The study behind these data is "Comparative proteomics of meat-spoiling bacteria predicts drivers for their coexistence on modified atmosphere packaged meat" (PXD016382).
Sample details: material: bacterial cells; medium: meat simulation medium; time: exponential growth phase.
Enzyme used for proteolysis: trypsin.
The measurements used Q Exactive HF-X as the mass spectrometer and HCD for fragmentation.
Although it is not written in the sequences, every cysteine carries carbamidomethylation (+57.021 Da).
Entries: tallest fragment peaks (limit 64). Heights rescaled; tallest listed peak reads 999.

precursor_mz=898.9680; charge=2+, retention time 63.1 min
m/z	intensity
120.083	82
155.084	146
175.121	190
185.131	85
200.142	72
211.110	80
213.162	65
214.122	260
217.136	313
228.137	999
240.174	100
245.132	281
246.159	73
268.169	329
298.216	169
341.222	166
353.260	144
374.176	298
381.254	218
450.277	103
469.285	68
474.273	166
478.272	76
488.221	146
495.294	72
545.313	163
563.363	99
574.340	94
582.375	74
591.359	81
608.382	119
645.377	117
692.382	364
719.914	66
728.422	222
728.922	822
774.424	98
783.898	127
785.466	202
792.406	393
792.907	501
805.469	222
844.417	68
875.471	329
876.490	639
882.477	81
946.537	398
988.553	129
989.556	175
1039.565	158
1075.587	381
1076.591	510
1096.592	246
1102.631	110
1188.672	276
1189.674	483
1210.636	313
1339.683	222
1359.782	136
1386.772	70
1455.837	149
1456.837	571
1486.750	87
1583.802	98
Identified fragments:
mz,ion
120.083,imm F
175.121,y1
214.122,b2
374.176,PFE internal
474.273,y4
488.221,NPFE internal
545.313,y5
692.382,y6
783.898,y14-NH3++
792.406,y14++
792.907,y14++ 13C
805.469,y7
1039.565,y9
1096.592,y10
1210.636,y11
1339.683,y12
1486.750,y13
1583.802,y14
Interpretation: VNPFENGYAIFAGLER
Assignment confidence: near certain, 99%
Competing matches: none in contention
Molecular formula: C83H121N21O24
Precursor mass error: +17.9 ppm
Bond coverage: 11 of 15
Species: Carnobacterium maltaromaticum
Precursor neutral mass: 1795.921 Da
Looks chimeric with: LNLPGILSITEASQIAR (2+), giving b2 228.137, y2 246.159, b3 341.222, y5 574.340, b6 608.382, y6 645.377, y7 774.424, y8 875.471, y9 988.553, y10 1075.587, y11 1188.672, y14 1455.837